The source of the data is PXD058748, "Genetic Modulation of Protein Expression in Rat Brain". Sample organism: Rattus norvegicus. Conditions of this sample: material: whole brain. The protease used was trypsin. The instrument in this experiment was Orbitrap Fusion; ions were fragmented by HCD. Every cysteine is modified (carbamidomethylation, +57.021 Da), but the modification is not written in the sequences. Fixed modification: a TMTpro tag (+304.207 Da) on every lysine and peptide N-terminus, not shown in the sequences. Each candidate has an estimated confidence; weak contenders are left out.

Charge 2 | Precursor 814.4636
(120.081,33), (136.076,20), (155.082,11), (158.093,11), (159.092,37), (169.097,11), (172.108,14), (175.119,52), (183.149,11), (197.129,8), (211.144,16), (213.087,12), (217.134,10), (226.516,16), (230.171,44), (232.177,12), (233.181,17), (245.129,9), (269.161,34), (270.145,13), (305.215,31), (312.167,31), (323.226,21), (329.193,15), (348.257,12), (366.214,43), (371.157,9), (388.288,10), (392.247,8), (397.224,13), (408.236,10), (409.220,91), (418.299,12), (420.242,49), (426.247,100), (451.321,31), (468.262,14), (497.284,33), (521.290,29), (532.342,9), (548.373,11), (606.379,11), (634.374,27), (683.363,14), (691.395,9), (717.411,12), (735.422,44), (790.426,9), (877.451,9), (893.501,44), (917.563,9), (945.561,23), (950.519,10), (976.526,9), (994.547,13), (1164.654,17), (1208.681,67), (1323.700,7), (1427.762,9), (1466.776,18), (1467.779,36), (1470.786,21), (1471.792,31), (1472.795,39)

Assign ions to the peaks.
155.082 [internal PG] | 158.093 [y1-NH3+] | 159.092 [Imm-W] | 169.097 [internal AP] | 175.119 [y1+] | 183.149 [internal PL-CO] | 211.144 [internal PL] | 305.215 [whole tag] | 312.167 [y3-NH3+] | 329.193 [y3+] | 392.247 [a1+] | 397.224 [internal PLW] | 408.236 [y4-H2O+] | 409.220 [y4-NH3+] | 420.242 [b1+] | 426.247 [y4+] | 468.262 [internal PLWA] | 497.284 [y5+] | 521.290 [b2+] | 606.379 [a3+] | 634.374 [b3+] | 683.363 [y6+] | 717.411 [b4-H2O+] | 735.422 [b4+] | 893.501 [y8+] | 917.563 [a6+] | 945.561 [b6+] | 994.547 [y9+] | 1208.681 [y11+]

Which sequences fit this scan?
{"DTITPLWAPPGR": 0.99}

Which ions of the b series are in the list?
b1, b2, b3, b4 and b6.

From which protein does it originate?
C-Jun-amino-terminal kinase-interacting protein 2 (Mapk8ip2, G3V9M2), residues 452 to 463.